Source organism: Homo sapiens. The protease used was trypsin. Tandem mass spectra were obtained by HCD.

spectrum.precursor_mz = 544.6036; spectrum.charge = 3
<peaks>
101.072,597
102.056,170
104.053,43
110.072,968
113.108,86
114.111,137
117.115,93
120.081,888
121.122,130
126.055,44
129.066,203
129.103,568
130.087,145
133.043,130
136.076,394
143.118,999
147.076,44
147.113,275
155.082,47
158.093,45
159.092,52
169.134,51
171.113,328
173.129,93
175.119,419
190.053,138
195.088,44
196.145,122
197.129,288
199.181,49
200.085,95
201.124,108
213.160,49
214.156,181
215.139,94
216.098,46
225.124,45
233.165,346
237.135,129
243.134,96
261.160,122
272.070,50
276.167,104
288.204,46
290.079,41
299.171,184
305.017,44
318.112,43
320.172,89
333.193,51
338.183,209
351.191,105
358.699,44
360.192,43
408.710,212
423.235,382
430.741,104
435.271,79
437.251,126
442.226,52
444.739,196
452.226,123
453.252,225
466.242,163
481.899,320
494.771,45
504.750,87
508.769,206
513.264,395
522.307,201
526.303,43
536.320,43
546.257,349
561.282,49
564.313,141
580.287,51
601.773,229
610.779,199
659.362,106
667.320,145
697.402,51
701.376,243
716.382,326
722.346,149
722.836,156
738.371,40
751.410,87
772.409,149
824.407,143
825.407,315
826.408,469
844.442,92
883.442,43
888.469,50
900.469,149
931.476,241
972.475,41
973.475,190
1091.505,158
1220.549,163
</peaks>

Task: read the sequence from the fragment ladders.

A neutral mass of 1630.789 Da follows from the precursor at m/z 544.6036 with charge 3+.

Beginning at water plus a proton (19.018), read the y ions from the C-terminus:
y1 175.119: +156.101 = R
y2 276.167: +101.048 = T
y3 423.235: +147.068 = F
y4 522.307: +99.072 = V
y5 659.362: +137.055 = H
y6 716.382: +57.020 = G
y7 844.442: +128.060 = Q
y8 931.476: +87.034 = S
y9 1091.505: +160.029 = C(+57.02)
y10 1220.549: +129.044 = E
Gap from the last y ion to MH+: 411.25 = unidentified residues

From a start of one proton (1.007), the b ions read from the N-terminal end:
b2 171.113: +170.106 = a gap that could be A + V, or G + L/I
b3 299.171: +128.058 = Q

Between the cleavages of b 299.171 and y 1220.549, by the precursor mass: 113.08 = L/I

Putting the steps together: <170.106>QLEC[+57.0215]SQGHVFTR. This is not a full sequence. Each L may be isoleucine.

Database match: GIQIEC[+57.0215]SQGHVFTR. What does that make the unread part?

170.106 Da is GI, whose residues add up to 170.106.
The peptide's calculated mass is 1630.789 Da.

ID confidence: 99%
Matched peaks: y1 at 175.119, y2 at 276.167, y3 at 423.235, y4 at 522.307, y5 at 659.362, y6 at 716.382, y6^2+ at 358.699, y7 at 844.442, y8 at 931.476, y8^2+ at 466.242, y9 at 1091.505, y9^2+ at 546.257, y10 at 1220.549, y10^2+ at 610.779, y11^2+ at 667.320, b2 at 171.113, b3 at 299.171, y1-NH3 at 158.093, y10-H2O^2+ at 601.773, y12-H2O^2+ at 722.346, y12-NH3^2+ at 722.836, a2 at 143.118, internal-GH at 195.088, internal-IE-CO at 215.139, internal-SQ at 216.098, internal-IE-H2O at 225.124, internal-HV at 237.135, internal-IE at 243.134, internal-EC[+57.0215]-H2O at 272.070, internal-EC[+57.0215] at 290.079, immonium Q at 101.072, immonium E at 102.056, immonium H at 110.072, immonium F at 120.081, immonium C(cam) at 133.043